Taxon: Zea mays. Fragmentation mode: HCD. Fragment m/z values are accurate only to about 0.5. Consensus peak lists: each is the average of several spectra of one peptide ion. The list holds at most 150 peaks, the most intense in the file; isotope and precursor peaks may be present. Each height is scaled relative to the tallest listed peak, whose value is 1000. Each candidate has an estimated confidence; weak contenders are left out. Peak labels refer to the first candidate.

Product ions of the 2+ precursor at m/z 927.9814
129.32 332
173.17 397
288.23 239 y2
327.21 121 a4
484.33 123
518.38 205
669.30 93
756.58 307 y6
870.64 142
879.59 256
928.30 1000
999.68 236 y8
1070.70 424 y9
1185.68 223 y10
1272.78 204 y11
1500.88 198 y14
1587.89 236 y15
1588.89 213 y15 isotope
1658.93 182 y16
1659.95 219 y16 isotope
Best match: VPASGGNSDAQDLELILR, probability 99%
Modified residues: none
Formula: C78H131N23O29
Intensity explained: 52%
Cleavages seen: 9 of 17
Order not shown by the fragments: V1-P2, G5-N7, Q11-D12, L13-I16, L17-R18